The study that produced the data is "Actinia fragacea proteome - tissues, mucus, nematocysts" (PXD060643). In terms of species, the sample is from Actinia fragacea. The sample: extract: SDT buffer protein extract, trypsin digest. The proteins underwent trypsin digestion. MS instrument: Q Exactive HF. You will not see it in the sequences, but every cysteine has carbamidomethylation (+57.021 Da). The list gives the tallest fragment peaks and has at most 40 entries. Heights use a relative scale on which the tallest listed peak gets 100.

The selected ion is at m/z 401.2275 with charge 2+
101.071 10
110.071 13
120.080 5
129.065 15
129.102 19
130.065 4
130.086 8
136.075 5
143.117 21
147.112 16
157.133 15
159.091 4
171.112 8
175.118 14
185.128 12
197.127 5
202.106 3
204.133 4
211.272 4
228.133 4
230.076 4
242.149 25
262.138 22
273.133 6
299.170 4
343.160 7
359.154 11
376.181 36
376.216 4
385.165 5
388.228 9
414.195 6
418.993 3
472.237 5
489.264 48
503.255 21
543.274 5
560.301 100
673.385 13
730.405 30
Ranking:
* AGLALNDK [0.99]
Modified residues: none | Formula: C34H60N10O12 | Precursor error: +1.5 ppm | Explained intensity: 80% | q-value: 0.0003 | Residues the ladder does not order: none
Matched peaks: 147.112 y1, 262.138 y2, 376.181 y3, 489.264 y4, 560.301 y5, 673.385 y6, 730.405 y7, 129.065 b2, 242.149 b3, 129.102 y1-H2O, 130.086 y1-NH3, 359.154 y3-NH3, 472.237 y4-NH3, 543.274 y5-NH3, 101.071 a2, 143.117 int(GL-CO), 157.133 int(LA-CO), 171.112 int(GL), 185.128 int(LA), 228.133 int(LN), 230.076 int(ND), 299.170 int(ALN), 343.160 int(LND), 414.195 int(ALND)